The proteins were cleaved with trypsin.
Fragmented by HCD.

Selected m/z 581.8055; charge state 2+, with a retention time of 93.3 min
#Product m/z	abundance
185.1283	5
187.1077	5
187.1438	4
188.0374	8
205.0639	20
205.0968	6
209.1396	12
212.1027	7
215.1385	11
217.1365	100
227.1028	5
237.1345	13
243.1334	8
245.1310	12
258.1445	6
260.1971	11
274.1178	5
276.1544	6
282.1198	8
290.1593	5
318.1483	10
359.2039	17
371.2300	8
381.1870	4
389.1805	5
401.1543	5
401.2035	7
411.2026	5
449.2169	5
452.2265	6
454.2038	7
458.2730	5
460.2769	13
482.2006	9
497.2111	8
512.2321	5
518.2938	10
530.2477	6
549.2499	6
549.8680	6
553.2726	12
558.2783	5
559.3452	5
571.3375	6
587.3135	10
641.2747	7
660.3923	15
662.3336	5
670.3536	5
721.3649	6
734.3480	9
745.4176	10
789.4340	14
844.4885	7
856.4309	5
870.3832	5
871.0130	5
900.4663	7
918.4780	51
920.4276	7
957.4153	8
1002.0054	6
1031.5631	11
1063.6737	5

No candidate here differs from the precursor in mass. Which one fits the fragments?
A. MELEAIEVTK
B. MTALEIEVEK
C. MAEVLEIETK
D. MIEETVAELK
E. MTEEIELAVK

D fits best. Tally of matched b and y ions: 3 for A, 2 for B, 1 for C, 8 for D and 2 for E.

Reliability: 99%
Peaks accounted for: 217.1365 = a2, 245.1310 = b2, 260.1971 = y2, 371.2300 = y3-18, 401.2035 = internal ETVA, 460.2769 = y4, 559.3452 = y5, 660.3923 = y6, 789.4340 = y7, 900.4663 = y8-18, 918.4780 = y8, 1031.5631 = y9